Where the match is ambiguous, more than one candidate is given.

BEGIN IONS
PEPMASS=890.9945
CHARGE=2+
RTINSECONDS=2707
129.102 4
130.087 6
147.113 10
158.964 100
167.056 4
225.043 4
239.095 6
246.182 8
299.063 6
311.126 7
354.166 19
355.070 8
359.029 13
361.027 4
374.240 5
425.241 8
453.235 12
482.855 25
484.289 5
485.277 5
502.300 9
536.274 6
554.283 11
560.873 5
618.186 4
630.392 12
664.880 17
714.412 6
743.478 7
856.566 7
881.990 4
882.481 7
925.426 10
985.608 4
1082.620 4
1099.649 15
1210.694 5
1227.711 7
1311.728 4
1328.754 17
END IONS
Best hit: [-17.0265]-QELVTQNELLKQQVK
ID confidence: 99%
Runners-up: n/a
PTMs: cyclisation to pyroglutamate on the N-terminus
Bonds covered: 12 of 14
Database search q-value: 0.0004
From protein: TNFAIP3-interacting protein 1 (TNIP1, Q15025)
Position in protein: 453-467
Taxon: Homo sapiens
Measured neutral mass: 1779.974 Da
Ions assigned:
354.166: b(3)
1328.754: y(11)
664.880: y(11)^2+
1099.649: y(9)
630.392: y(5)
453.235: b(4)
554.283: b(5)
925.426: b(8)
147.113: y(1)
502.300: y(4)
425.241: a(4)
246.182: y(2)
882.481: prec-NH3^2+
743.478: y(6)
856.566: y(7)
1227.711: y(10)
536.274: b(5)-H2O
714.412: y(12)^2+
130.087: y(1)-NH3
484.289: y(4)-H2O
374.240: y(3)
485.277: y(4)-NH3
1311.728: y(11)-NH3
129.102: y(1)-H2O
881.990: prec-H2O^2+
985.608: y(8)
1082.620: y(9)-NH3

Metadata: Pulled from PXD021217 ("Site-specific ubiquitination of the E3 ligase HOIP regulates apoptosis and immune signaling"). Organism(s): Homo sapiens. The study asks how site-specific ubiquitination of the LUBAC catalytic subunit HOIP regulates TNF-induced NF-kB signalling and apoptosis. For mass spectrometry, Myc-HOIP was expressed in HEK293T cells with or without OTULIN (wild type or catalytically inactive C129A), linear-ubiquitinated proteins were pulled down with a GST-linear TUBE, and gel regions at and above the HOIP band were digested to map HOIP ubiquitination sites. Sample conditions: strain: HEK293T; material: cells; extract: GST-linear TUBE pulldown, in-gel tryptic digest. The digestion used trypsin. Precursors were fragmented using HCD; instrument: Q Exactive.